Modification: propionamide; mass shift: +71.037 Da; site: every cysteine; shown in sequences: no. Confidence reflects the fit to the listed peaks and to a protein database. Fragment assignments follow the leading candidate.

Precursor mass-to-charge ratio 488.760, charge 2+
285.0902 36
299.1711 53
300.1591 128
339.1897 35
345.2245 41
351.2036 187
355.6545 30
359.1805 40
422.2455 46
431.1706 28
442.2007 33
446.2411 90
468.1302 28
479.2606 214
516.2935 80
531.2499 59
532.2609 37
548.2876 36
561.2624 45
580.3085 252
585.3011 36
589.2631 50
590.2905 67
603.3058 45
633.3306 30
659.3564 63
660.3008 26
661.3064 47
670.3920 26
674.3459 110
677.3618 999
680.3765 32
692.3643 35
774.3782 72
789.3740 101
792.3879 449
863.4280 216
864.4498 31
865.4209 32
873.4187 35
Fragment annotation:
300.1591 → b3
339.1897 → y7 2+
351.2036 → y3
422.2455 → y4
479.2606 → y5
580.3085 → y6
659.3564 → y7-H2O
677.3618 → y7
774.3782 → y8-H2O
792.3879 → y8
863.4280 → y9
Match: LADPTGAFGK (prob. 0.99)
Formula: C44H69N11O14 | Calculated mass: 975.5025 Da | Backbone bonds with an ion: 7 of 9 | Species: Homo sapiens | Neutral mass: 975.505 Da | Order not fixed by the main ion series: F8-K10

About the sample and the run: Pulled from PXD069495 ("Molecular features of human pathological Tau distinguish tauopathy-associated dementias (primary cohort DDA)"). The sample was prepared from Homo sapiens. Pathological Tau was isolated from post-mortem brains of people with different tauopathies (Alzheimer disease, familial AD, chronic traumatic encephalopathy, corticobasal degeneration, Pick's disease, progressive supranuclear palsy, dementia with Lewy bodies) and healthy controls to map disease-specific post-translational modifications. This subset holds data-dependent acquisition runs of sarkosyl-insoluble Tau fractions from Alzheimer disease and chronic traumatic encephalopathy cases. Sample details: material: cerebral cortex; clinical group: chronic traumatic encephalopathy; extract: sarkosyl-insoluble fraction. Peptides were generated by digestion with trypsin. The mass spectrometer used for acquisition was timsTOF Pro.